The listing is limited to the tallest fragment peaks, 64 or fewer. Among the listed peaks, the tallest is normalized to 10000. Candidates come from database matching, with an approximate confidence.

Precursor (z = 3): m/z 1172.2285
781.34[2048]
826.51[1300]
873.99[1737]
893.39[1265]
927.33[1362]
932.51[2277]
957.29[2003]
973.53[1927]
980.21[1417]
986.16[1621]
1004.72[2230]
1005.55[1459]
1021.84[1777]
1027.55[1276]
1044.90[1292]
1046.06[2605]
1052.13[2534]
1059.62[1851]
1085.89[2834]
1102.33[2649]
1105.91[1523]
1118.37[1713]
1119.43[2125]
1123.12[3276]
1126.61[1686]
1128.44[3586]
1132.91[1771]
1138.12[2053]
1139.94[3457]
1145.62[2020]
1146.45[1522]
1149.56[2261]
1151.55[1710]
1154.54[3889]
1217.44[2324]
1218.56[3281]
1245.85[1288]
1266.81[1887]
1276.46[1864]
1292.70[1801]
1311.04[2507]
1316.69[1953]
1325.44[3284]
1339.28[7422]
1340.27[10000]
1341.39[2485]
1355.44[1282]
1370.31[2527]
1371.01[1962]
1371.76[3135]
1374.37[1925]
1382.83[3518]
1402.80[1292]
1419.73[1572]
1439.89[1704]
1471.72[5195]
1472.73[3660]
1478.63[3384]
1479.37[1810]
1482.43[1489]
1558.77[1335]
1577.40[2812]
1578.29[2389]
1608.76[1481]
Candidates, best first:
#1 KC(cam)FSIDNPGYEPEVVAVHPGGDTVAVGGTDGNVR via the M+1 peak | weak
Measured neutral mass: 3513.664 Da (M+1 peak)
Fragment matches:
1027.55	y11-NH3
1102.33	y23²⁺
1145.62	y12
1146.45	y12 13C
1325.44	y27²⁺
1370.31	b26²⁺
1439.89	y29²⁺
1471.72	y16
1472.73	y16 13C
1608.76	y17

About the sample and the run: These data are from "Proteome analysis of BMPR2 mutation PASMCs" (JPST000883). Sample origin: Mus musculus. Recorded for this sample: material: pulmonary artery smooth muscle cells; genotype: BMPR2 mutant, PERK conditional knockout; treatment: hypoxia. Digestion protease: trypsin. Spectra from Orbitrap Fusion ETD. Low-resolution MS/MS; allow 0.5 m/z on fragment masses.